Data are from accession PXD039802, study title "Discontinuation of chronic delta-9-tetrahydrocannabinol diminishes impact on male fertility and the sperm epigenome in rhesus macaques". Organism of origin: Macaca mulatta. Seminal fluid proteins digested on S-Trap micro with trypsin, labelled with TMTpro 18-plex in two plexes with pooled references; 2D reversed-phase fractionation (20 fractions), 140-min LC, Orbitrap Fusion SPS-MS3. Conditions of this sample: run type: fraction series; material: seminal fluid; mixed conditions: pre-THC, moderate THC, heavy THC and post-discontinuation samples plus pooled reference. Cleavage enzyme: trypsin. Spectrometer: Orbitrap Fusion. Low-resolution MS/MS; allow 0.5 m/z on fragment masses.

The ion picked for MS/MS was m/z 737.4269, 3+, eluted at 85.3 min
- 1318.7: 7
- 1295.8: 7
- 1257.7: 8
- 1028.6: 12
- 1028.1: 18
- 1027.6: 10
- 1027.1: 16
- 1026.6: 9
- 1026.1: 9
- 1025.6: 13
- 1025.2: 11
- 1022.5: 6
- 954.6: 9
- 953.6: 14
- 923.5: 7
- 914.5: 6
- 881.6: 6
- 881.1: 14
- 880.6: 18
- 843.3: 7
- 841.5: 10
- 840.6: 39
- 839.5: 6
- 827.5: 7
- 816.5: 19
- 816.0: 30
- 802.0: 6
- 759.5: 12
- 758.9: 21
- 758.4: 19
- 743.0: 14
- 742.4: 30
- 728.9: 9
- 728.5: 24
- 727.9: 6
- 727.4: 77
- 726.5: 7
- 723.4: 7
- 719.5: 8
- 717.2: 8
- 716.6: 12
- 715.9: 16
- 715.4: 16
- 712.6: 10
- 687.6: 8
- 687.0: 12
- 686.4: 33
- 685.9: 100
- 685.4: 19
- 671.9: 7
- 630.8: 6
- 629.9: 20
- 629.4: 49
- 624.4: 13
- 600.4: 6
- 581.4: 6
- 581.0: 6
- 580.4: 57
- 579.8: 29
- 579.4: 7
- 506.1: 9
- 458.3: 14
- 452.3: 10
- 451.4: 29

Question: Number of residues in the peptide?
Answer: 13 amino acid residues.

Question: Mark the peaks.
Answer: 451.4 (y1), 452.3 (y1 isotope), 458.3 (b5++), 579.8 (b7++), 580.4 (y2), 629.4 (b8++), 685.9 (b9++), 727.4 (y3), 742.4 (b10++), 816.0 (b11++), 840.6 (y4), 841.5 (y4 isotope), 880.6 (b12++), 953.6 (y5), 954.6 (y5 isotope), 1257.7 (b8), 1295.8 (y8)

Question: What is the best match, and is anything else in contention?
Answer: (+304.21)-LRPEDNEVILFEK(+304.21)
Posterior probability: 99%